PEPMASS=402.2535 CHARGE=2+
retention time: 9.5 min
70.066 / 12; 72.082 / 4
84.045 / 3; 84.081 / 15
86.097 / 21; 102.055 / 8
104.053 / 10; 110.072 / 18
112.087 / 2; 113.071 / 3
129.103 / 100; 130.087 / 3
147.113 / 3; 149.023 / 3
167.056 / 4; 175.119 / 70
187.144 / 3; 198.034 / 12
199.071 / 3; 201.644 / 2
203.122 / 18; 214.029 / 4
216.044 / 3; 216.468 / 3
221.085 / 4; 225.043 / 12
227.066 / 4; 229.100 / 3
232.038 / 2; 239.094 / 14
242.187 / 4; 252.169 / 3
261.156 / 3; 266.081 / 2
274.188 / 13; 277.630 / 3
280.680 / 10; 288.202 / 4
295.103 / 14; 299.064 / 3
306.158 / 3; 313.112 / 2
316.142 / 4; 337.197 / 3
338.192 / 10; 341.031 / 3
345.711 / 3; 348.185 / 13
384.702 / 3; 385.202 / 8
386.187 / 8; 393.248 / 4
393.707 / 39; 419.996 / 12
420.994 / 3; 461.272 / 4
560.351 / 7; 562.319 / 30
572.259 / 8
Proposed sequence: LKTLSGGK
Match probability: 0.99
Mods: none | Formula: C35H66N10O11 | Theoretical neutral mass: 802.4913 Da | Cleavages seen: 6 of 7 | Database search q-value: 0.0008 | From protein: Polyribonucleotide nucleotidyltransferase (pnp, Q0RDT1) | Precursor neutral mass: 802.492 Da
Labelled peaks:
84.081: imm K-NH3
86.097: imm L/I
129.103: y1-H2O
130.087: y1-NH3
147.113: y1
242.187: b2
261.156: y3
337.197: y7-NH3 2+
345.711: y7 2+
348.185: y4
393.248: parent-H2O 2+
461.272: y5
562.319: y6

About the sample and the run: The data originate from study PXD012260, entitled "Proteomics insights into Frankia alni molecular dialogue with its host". The sample derives from Frankia alni ACN14a. Experimental condition: strain: ACN14a. Protein cleavage by trypsin. Mass spectrometer: Q Exactive.